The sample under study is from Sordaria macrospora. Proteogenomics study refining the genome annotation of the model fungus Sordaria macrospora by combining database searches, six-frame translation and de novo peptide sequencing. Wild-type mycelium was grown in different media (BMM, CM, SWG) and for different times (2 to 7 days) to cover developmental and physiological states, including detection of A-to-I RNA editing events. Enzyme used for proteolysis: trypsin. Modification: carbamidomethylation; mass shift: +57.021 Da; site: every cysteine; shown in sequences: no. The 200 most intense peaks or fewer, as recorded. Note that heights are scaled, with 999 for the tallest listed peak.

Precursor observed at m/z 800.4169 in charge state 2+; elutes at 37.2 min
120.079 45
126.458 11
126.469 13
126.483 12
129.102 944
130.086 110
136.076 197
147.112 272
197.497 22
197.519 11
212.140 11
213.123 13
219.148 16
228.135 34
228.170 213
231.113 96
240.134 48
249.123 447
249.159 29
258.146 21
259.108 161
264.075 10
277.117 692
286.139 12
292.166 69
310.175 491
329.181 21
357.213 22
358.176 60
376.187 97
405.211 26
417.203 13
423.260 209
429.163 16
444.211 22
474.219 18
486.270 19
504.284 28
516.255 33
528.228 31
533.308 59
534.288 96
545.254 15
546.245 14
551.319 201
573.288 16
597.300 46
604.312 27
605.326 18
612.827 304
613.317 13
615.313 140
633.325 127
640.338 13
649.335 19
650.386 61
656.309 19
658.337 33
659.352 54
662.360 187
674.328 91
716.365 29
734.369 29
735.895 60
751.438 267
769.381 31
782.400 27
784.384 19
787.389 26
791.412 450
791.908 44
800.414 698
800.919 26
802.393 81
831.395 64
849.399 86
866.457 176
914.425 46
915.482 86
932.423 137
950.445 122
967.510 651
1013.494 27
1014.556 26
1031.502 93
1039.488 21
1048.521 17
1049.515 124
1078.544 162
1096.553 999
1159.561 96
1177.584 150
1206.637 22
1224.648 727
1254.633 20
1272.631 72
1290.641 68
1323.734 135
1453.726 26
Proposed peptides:
#1 EFVKETDTVQLYK: secure, 99%
Modified residues: none; Chemical formula: C73H114N16O24; Calculated mass: 1598.8192 Da; Mass error: +0.0 ppm; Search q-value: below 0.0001; Protein: Importin N-terminal domain-containing protein (SMACR_02502, A0A8S8ZG42); Protein's organism: Sordaria macrospora; Precursor neutral mass: 1598.819 Da
Assigned peaks: 120.079: imm F; 129.102: y1-H2O; 130.086: y1-NH3; 136.076: imm Y; 147.112: y1; 228.135: int(VQ); 228.170: int(VK); 240.134: int(KE-H2O); 249.123: a2; 258.146: int(KE); 259.108: b2-H2O; 277.117: b2; 292.166: y2-H2O; 310.175: y2; 329.181: int(TVQ); 357.213: int(VKE); 358.176: b3-H2O; 376.187: b3; 405.211: int(QLY); 423.260: y3; 444.211: int(DTVQ); 474.219: int(KETD); 486.270: b4-H2O; 504.284: b4; 516.255: b9-H2O++; 533.308: y4-H2O; 534.288: y4-NH3; 551.319: y4; 604.312: y10-NH3++; 605.326: a5; 612.827: y10++; 615.313: b5-H2O; 633.325: b5; 650.386: y5; 662.360: y11++; 716.365: b6-H2O; 734.369: b6; 735.895: y12++; 751.438: y6; 791.412: precursor-H2O++; 791.908: precursor-H2O++ isotope; 800.414: precursor++; 800.919: precursor++ isotope; 831.395: b7-H2O; 849.399: b7; 866.457: y7; 950.445: b8; 967.510: y8; 1031.502: b9-H2O; 1049.515: b9; 1078.544: y9-H2O; 1096.553: y9; 1159.561: b10-H2O; 1177.584: b10; 1206.637: y10-H2O; 1224.648: y10; 1453.726: b12